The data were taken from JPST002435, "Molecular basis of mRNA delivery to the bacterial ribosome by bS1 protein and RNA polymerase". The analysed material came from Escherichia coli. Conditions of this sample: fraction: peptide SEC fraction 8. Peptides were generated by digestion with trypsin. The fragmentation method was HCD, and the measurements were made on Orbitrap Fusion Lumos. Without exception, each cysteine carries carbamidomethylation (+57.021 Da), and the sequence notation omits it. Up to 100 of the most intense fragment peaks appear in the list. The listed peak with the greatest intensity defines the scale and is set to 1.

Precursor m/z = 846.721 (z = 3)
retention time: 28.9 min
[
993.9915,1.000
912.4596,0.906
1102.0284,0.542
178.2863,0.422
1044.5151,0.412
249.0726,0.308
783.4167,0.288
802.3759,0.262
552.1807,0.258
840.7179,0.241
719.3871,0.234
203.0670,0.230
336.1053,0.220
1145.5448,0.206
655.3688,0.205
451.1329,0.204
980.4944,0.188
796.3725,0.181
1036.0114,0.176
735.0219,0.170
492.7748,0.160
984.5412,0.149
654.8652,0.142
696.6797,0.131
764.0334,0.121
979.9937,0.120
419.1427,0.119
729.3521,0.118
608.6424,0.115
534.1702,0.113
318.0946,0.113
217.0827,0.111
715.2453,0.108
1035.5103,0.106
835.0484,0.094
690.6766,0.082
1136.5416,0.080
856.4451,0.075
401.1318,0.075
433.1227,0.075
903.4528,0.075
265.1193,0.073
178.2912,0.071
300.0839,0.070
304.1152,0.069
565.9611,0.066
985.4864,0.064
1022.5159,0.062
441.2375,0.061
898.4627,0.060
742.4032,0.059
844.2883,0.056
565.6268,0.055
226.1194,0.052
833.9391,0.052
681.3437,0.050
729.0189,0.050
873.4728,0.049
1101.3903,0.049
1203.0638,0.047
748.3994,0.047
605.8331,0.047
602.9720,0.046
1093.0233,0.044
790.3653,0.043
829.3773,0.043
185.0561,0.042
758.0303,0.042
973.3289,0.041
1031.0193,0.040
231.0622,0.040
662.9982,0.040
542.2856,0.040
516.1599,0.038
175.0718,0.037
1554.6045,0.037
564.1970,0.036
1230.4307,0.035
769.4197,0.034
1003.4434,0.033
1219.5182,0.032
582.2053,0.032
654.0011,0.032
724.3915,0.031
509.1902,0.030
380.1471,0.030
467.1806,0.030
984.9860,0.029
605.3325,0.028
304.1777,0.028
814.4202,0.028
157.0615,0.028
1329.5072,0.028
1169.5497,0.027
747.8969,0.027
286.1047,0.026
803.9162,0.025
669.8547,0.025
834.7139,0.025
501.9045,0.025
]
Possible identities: no peptide assigned